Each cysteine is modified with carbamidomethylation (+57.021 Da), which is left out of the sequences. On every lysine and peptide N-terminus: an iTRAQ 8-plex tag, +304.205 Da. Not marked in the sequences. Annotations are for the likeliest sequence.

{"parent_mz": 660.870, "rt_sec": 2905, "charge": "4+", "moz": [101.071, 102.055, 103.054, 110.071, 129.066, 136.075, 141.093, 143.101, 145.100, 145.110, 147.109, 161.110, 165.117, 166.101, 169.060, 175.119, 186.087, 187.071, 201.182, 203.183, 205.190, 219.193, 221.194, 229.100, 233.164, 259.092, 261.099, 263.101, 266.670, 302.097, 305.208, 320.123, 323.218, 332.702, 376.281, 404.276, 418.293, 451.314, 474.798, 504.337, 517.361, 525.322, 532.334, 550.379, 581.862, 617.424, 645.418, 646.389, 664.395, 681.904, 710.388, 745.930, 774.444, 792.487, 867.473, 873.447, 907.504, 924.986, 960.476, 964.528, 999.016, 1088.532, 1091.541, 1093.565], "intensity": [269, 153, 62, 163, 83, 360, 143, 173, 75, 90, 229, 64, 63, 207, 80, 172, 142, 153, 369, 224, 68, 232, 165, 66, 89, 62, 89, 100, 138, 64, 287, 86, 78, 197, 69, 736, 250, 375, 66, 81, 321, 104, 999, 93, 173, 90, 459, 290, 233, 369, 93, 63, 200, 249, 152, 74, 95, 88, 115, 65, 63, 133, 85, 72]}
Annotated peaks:
mz,ion
101.071,Imm-Q
102.055,Imm-E
169.060,int GE-H2O
186.087,int GQ
187.071,int GE
229.100,int PM
263.101,int FD
302.097,int DGE
305.208,cleaved tag
320.123,int FDG
376.281,a1
404.276,b1
451.314,y1
474.798,y5^2
504.337,a2
525.322,y6^2
532.334,b2
581.862,y7^2
617.424,a3
645.418,b3
646.389,y8^2
681.904,y9^2
745.930,y10^2
774.444,y11^2
792.487,b4
867.473,y13^2
907.504,b5
924.986,b14^2
964.528,b6
1093.565,b7
Proposed peptides:
1) VQIFDGEGQAELTRPMIK, confident
Mods: only the fixed ones | Explained intensity: 55% | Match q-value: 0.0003 | From protein: Putative complement component c3 (C3.5, A0A3Q9U2V3) | Protein's organism: Ctenopharyngodon idella | Observed mass: 2639.451 Da | Stretches of unproven order: P15-I17

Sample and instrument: For digestion, trypsin was used. MS/MS acquired on Q Exactive.